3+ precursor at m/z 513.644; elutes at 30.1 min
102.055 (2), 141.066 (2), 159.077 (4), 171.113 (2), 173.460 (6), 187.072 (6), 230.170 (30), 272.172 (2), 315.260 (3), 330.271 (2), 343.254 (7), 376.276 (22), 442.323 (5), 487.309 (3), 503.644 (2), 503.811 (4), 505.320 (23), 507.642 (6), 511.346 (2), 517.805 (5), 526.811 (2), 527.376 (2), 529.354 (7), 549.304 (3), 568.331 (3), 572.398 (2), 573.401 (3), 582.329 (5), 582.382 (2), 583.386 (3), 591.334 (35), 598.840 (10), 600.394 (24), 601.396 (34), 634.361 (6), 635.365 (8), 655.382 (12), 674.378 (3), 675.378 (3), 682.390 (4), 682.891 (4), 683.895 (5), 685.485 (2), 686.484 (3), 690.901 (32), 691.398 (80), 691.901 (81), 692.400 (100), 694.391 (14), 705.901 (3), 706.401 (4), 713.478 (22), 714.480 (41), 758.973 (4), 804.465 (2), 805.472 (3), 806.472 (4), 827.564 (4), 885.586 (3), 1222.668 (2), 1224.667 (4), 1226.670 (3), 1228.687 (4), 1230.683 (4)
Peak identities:
ion	m/z
immonium E	102.06
cleaved tag	230.17
a1	315.26
b1	343.25
y1	376.28
b2	442.32
y2-H2O	487.31
y2	505.32
p-H2O+++	507.64
b3-H2O	511.35
b3	529.35
y8++	549.30
a4	572.40
b4-H2O	582.38
y9++	598.84
b4	600.39
a5	685.49
b5	713.48
Shortlist:
- (+229.16)-LVSALIGEEK(+229.16), carrying a sodium ion in place of a proton (+21.982 Da) at an undetermined site - highly likely, 90%
From protein: A-kinase anchor protein 4 (AKAP4, Q5JQC9)
Measured neutral mass: 1537.910 Da

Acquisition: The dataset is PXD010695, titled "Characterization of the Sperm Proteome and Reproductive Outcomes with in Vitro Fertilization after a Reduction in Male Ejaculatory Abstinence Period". The sample originates from Homo sapiens. Sample details: material: sperm from semen; clinical group: normal. Proteolytic enzyme: trypsin. Acquisition: HCD on Orbitrap Fusion.